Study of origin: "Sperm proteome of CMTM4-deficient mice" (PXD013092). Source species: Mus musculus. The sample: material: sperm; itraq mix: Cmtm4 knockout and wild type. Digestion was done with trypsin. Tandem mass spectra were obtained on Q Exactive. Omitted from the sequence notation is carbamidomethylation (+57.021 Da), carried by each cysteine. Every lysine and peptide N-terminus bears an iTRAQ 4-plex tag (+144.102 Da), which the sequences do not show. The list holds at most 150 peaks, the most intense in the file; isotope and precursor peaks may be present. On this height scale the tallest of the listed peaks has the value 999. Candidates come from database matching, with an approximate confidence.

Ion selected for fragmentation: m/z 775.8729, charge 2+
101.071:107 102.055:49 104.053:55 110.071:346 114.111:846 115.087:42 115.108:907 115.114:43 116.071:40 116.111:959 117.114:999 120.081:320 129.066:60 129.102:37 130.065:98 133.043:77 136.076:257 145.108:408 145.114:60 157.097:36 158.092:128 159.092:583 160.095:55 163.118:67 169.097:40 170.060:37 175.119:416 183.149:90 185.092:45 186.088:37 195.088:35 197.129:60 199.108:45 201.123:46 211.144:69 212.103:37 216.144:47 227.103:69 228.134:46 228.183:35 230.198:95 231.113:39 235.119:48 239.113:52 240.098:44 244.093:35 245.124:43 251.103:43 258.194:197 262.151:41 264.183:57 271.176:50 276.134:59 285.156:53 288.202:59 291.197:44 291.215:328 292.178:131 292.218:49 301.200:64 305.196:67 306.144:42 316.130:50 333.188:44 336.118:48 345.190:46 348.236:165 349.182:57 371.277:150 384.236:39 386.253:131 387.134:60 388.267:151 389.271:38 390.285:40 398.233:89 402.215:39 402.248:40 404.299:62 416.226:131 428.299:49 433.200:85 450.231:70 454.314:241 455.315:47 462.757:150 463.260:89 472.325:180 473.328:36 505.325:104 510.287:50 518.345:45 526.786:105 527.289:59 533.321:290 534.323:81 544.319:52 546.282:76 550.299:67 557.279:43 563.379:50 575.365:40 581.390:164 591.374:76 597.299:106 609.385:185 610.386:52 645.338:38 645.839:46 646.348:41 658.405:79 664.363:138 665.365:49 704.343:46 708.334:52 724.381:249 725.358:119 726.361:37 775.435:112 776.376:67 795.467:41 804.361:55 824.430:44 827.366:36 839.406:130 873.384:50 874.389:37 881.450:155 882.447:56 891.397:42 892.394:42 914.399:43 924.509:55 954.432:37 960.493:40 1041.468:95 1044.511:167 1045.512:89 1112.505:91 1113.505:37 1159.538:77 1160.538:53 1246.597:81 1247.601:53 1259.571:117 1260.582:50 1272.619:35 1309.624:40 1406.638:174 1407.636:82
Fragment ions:
y1: 175.119
y2: 288.202
y6: 724.381
y7: 839.406
y8: 954.432
y9: 1041.468
y10: 1112.505
y11: 1259.571
b1: 292.178
b3: 510.287
b6: 827.366
b7: 914.399
y1-NH3: 158.092
y2-NH3: 271.176
y3-NH3: 402.215
a1: 264.183
M immonium: 104.053
F immonium: 120.081
tag ion: 145.108
reporter: 114.111
reporter: 115.108
reporter: 115.114
reporter: 116.111
reporter: 117.114
y10 iso1: 1113.505
y11 iso1: 1260.582
Peptide: FFASDDSFAMIR (near certain, 99%)
Modified residues: only the fixed ones
Share of listed intensity explained: 38%
Backbone bonds with an ion: 9 of 11
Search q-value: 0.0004
Cleavage: one end was not made by the enzyme
Order taken from the database: F8-M10